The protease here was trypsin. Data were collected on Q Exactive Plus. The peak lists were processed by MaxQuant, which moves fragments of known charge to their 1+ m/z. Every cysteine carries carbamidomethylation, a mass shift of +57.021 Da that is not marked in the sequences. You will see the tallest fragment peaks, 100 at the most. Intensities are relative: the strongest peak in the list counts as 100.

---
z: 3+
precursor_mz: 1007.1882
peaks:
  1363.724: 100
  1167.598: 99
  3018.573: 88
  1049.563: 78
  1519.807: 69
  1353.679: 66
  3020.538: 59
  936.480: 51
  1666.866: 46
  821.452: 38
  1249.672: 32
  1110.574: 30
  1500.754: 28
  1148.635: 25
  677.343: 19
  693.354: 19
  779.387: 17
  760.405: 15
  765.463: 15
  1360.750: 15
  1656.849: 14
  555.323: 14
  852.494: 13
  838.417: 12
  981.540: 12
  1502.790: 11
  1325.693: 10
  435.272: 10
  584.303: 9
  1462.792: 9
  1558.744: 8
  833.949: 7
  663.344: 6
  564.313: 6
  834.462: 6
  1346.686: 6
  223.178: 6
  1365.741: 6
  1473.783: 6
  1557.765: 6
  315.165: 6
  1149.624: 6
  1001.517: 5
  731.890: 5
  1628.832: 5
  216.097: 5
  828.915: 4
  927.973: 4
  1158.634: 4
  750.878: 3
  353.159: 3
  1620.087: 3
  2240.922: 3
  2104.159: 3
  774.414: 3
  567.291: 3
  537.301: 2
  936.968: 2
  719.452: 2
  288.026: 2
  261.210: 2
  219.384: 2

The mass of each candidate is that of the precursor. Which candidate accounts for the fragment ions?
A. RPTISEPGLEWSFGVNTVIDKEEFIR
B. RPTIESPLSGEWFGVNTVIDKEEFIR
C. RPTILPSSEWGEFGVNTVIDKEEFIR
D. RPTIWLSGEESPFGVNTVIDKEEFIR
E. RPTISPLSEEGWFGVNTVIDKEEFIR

E fits best. Looking at matched b and y ions, we get 24 for A, 26 for B, 28 for C, 23 for D and 30 for E.

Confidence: firm
Peak annotations: 216.10 -> int. NT; 315.17 -> int. VNT; 435.27 -> y3; 555.32 -> b5; 564.31 -> y4; 584.30 -> b11 2+; 677.34 -> b12 2+; 693.35 -> y5; 731.89 -> y12 2+; 750.88 -> b13 2+; 760.41 -> y13 2+; 765.46 -> b7; 779.39 -> b14 2+; 821.45 -> y6; 828.92 -> b15 2+; 833.95 -> y14 2+; 852.49 -> b8; 936.48 -> y7; 981.54 -> b9; 1001.52 -> prec-NH3 3+; 1049.56 -> y8; 1110.57 -> b10; 1148.64 -> y9; 1167.60 -> b11; 1249.67 -> y10; 1325.69 -> a12; 1346.69 -> y11-NH3; 1353.68 -> b12; 1363.72 -> y11; 1462.79 -> y12; 1500.75 -> b13; 1502.79 -> y13-NH3; 1519.81 -> y13; 1557.77 -> b14; 1628.83 -> a15; 1656.85 -> b15; 1666.87 -> y14